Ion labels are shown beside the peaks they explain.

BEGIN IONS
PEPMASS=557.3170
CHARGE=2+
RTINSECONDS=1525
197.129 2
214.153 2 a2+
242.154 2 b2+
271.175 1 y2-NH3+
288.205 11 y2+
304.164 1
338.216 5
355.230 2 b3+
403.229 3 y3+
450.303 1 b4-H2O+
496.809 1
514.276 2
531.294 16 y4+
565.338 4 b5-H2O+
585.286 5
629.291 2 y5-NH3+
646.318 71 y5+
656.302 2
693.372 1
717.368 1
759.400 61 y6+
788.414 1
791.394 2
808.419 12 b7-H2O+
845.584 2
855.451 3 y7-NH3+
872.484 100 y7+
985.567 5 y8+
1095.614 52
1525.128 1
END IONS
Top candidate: QILIDQDLR
Confidence: 0.99
Also possible: -
Chemical formula: C48H84N14O16 | Calculated monoisotopic mass: 1112.6190 Da | Share of listed intensity explained: 79% | Backbone bonds with an ion: 7 of 8 | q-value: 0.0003 | Precursor neutral mass: 1112.619 Da | Stretches of unproven order: L8-R9

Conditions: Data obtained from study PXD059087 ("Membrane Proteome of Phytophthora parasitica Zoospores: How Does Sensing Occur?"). Sample: Phytophthora nicotianae. The sample: material: zoospore cell body membrane fraction; time: zoospore stage; medium: V8 liquid medium, then 2% water agar for 7 days, zoospores released in water; extract: membrane-enriched (Mem-PER), SDS-PAGE gel band in-gel tryptic digest. Digestion enzyme: trypsin. Data were collected on timsTOF Pro.